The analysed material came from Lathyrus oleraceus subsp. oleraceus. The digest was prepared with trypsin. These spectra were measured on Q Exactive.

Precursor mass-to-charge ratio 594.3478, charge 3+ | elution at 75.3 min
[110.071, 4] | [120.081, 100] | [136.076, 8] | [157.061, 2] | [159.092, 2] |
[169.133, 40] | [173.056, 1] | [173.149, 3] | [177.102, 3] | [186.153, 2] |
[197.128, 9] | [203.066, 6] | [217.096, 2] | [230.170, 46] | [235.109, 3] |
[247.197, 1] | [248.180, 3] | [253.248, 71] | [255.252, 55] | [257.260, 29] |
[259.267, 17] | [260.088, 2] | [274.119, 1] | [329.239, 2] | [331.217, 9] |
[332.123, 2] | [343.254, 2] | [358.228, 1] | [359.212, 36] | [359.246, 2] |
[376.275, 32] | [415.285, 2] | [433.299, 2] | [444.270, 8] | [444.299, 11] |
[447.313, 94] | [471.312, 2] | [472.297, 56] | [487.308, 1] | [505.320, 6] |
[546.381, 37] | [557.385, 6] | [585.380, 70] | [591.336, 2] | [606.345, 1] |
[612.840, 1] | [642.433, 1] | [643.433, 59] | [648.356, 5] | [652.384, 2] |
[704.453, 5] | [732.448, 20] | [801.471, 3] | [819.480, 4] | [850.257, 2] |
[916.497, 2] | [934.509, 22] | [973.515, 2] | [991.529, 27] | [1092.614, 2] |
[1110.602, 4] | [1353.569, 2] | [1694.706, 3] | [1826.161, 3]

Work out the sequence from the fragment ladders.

Taking the precursor at m/z 594.3478 with its charge of 3+, we get a neutral mass of 1780.022 Da.

For the y series, read from the C-terminus and start from water plus a proton (19.018):
y1 376.275: +357.257 = K(+229.16)
y2 447.313: +71.038 = A
y3 546.381: +99.068 = V
y4 643.433: +97.052 = P
The gap from the last y ion to the whole peptide (MH+) is 1137.60, which corresponds to a gap, left open

b series, reading in from the N-terminus, initial value a proton (1.007):
b1 359.212: +358.205 = E with the terminal +229.16
b2 472.297: +113.085 = L/I
b3 585.380: +113.083 = L/I
b4 732.448: +147.068 = F
b5 819.480: +87.032 = S
b6 934.509: +115.029 = D
b7 991.529: +57.020 = G

The complement of y 643.433 lies 147.07 from b 991.529: F

Match: [+229.1629]-ELLFSDGFPVAK[+229.1629], calculated mass 1780.018 Da. The masses do not tell L from I, so that choice is not read from the ladders.

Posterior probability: 99%
Ion assignments:
- y1, 376.275
- y2, 447.313
- y3, 546.381
- y4, 643.433
- b1, 359.212
- b2, 472.297
- b3, 585.380
- b4, 732.448
- b5, 819.480
- b6, 934.509
- b7, 991.529
- y1-NH3, 359.246
- b5-H2O, 801.471
- b6-H2O, 916.497
- b7-H2O, 973.515
- a1, 331.217
- a2, 444.299
- a3, 557.385
- a4, 704.453
- PV-CO internal, 169.133
- DG internal, 173.056
- PV internal, 197.128
- SD internal, 203.066
- FS-H2O internal, 217.096
- FS internal, 235.109
- SDG internal, 260.088
- imm F, 120.081
- whole tag, 230.170